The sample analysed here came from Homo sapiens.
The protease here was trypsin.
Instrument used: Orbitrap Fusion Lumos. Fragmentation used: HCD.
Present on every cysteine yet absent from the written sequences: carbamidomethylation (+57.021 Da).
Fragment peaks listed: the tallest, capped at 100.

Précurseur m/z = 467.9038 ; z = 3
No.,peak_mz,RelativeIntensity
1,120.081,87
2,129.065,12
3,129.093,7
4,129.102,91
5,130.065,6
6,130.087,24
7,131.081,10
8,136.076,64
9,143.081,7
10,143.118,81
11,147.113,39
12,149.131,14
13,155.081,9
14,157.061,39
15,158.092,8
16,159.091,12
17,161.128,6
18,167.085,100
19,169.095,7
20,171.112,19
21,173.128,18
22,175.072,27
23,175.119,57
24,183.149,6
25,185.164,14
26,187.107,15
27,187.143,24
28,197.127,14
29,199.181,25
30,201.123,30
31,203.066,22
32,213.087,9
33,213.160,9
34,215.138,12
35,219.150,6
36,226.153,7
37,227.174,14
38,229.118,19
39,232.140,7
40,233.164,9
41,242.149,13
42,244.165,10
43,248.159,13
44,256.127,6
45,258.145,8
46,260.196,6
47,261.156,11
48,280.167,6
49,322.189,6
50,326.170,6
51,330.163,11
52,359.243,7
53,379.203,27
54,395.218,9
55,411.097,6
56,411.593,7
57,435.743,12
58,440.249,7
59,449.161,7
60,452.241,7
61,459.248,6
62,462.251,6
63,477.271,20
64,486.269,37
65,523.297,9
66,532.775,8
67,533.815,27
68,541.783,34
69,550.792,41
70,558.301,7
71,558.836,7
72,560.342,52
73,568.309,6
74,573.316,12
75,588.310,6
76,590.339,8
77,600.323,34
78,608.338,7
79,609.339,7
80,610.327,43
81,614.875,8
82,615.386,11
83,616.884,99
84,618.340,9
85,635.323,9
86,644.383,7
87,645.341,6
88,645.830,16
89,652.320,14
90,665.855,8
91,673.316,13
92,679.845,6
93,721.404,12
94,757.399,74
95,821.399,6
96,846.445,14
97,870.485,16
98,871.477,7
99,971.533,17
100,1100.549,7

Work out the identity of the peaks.
175.12 (y1 +R) | 232.14 (y2 +G) | 523.30 (y4 +KY) | 610.33 (y5 +S) | 757.40 (y6 +F) | 379.20 (y6²⁺) | 870.49 (y7 +I) | 435.74 (y7²⁺) | 971.53 (y8 +T) | 486.27 (y8²⁺) | 550.79 (y9²⁺ +E) | 600.32 (y10²⁺ +V) | 203.07 (b2 +SD) | 158.09 (y1-NH3) | 541.78 (y9-H2O²⁺) | 175.07 (a2) | 330.16 (internal-VET) | 120.08 (imm(F)) | 136.08 (imm(Y))

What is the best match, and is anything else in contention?
SDVETIFSKYGR (confidence 0.99)

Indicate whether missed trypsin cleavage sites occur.
The sequence shows 1: after K9.

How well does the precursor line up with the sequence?
Theoretical m/z 467.9051; mass error -2.9 ppm.